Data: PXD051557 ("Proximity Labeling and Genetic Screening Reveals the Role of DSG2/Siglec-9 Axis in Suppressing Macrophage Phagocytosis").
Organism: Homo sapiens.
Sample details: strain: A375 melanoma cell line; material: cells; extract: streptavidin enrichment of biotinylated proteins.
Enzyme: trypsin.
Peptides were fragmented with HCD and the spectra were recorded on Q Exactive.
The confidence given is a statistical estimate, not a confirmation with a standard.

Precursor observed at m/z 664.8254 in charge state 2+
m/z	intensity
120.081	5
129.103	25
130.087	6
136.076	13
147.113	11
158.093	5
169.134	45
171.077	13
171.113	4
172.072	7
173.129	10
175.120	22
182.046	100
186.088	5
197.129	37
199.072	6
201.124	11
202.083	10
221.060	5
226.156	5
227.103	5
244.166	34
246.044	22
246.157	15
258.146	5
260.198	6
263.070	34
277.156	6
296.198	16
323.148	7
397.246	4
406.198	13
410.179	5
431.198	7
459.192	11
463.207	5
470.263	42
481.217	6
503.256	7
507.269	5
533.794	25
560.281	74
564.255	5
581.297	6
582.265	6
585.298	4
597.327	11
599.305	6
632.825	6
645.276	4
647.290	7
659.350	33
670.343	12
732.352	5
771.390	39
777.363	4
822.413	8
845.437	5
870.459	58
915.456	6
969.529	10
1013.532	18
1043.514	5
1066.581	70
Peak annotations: y1-H2O at 129.103, y1-NH3 at 130.087, y1 at 147.113, b2-CH4SO at 199.072, y2-H2O at 226.156, y2 at 244.166, b2 at 263.070, int. PVV at 296.198, int. PVVT at 397.246, a4 at 431.198, b4 at 459.192, y4 at 470.263, y10++ at 533.794, y5-H2O at 581.297, int. PVVTAE at 597.327, y5 at 599.305, precursor-CH4SO++ at 632.825, y6 at 670.343, y7 at 771.390, y8 at 870.459, y9 at 969.529, y10 at 1066.581
Suggested sequence: DM[Oxidation]PVVTAEPEPK (confidence 99%)
PTMs: oxidation on M2
Monoisotopic mass: 1327.6330 Da
Explained intensity: 43%
Cleavages seen: 9 of 11
Taxon: Homo sapiens
Observed mass: 1327.636 Da